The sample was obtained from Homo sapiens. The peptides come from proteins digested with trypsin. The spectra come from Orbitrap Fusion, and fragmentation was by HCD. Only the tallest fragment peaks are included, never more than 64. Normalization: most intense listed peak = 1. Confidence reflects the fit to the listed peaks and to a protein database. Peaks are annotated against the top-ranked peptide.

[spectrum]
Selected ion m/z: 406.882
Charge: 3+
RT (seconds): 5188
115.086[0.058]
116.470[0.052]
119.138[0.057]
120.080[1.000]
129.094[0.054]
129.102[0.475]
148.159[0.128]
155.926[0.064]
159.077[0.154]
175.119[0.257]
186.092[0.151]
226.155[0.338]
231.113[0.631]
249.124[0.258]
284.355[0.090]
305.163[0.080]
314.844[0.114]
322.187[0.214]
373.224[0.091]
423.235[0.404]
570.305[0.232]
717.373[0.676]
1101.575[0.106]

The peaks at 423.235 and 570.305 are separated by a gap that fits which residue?
Peak-to-peak difference 147.070; matches phenylalanine (F), residue mass 147.068.

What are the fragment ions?
- y(1), 175.119
- y(2), 322.187
- y(3), 423.235
- y(4), 570.305
- y(5), 717.373
- y(7)+++, 314.844
- y(2)-NH3, 305.163
- a(2), 249.124
- int PK, 226.155
- int FPK, 373.224
- F immonium, 120.080

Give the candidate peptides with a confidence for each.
{"EFPKFFTFR": "firm, 99%"}